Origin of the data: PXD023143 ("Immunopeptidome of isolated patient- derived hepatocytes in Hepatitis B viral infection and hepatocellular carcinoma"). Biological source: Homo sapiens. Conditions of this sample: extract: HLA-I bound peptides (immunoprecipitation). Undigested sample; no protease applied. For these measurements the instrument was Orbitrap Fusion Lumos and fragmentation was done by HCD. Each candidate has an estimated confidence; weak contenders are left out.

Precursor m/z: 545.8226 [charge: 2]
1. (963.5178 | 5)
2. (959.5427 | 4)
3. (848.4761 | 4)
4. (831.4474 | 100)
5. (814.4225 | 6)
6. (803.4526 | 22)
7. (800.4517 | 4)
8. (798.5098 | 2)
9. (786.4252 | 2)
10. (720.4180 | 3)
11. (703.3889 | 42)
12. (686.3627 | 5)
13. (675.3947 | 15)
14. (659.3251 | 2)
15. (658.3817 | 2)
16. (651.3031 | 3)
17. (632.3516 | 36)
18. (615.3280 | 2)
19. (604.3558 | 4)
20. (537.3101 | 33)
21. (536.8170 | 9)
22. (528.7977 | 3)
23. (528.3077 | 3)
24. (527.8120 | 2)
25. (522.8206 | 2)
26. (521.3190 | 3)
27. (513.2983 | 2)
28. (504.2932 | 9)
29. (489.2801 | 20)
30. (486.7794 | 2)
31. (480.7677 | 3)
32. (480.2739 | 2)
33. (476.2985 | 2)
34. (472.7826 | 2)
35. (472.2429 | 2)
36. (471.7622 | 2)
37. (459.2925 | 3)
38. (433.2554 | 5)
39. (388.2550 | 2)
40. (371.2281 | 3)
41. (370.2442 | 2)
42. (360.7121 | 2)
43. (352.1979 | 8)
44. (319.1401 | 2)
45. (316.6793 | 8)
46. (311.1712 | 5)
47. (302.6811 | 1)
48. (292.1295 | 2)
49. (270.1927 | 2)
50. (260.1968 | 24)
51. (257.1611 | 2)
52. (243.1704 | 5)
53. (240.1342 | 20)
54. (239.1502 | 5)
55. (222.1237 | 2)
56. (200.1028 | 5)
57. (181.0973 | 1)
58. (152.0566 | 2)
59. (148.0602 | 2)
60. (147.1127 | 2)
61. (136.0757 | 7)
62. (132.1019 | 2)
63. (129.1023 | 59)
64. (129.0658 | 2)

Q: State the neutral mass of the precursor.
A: The calculation (m/z − 1.00728) × 2 returns 1089.631 Da.

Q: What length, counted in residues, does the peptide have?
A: The peptide has 9 residues.

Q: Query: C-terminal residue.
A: L/I, that is, leucine or isoleucine.

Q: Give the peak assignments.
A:
132.1019: y1
136.0757: Y immonium
200.1028: internal AQ
243.1704: y2-NH3
257.1611: internal QK
260.1968: y2
270.1927: b2
316.6793: b5++
352.1979: b6++
370.2442: y3-H2O
371.2281: y3-NH3
388.2550: y3
433.2554: b3
459.2925: y4
471.7622: b8-NH3++
476.2985: a4
480.2739: b8++
504.2932: b4
536.8170: precursor-H2O++
537.3101: precursor-NH3++
604.3558: a5
615.3280: b5-NH3
632.3516: b5
658.3817: y6
675.3947: a6
686.3627: b6-NH3
703.3889: b6
803.4526: a7
814.4225: b7-NH3
831.4474: b7
959.5427: b8

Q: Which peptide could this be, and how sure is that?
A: RLYAQAQKL - very high

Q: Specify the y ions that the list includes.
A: y1, y2, y3, y4 and y6.